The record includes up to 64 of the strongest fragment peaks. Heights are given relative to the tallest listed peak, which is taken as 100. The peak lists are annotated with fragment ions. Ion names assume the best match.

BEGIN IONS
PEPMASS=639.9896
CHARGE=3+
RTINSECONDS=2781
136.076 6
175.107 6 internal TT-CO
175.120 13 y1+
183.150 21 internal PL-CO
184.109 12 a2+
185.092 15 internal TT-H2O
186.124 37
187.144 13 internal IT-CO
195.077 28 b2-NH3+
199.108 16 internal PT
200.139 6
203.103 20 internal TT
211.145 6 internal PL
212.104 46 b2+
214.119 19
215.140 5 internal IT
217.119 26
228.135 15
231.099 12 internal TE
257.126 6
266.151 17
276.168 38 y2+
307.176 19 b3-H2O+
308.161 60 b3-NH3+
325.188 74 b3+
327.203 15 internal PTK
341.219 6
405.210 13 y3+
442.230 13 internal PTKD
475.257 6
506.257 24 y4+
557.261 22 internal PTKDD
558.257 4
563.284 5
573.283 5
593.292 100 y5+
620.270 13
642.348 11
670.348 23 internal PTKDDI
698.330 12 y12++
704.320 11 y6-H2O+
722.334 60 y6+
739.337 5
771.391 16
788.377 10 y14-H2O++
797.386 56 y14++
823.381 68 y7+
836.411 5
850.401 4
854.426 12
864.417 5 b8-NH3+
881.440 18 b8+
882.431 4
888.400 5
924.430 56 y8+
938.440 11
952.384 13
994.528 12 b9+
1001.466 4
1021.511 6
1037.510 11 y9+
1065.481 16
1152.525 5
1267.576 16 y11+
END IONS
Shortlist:
- NPLPTKDDITTESTETR, probability 0.99
PTMs: none | Formula: C79H132N22O33 | Calculated monoisotopic mass: 1916.9327 Da | Share of listed intensity explained: 77% | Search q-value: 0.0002 | Protein's organism: Nematostella vectensis | Measured neutral mass: 1916.947 Da | Order not fixed by the main ion series: N1-P2, P4-T5

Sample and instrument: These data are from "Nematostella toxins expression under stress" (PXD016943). Species sampled: Nematostella vectensis. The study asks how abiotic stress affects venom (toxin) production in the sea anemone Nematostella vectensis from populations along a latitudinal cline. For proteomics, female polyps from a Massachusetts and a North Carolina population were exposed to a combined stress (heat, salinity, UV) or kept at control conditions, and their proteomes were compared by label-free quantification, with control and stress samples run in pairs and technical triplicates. Experimental condition: material: whole polyps (3 females pooled); strain: North Carolina population; treatment: control (20 °C, normal conditions). The digestion used trypsin. Instrument = Q Exactive; fragmentation = HCD.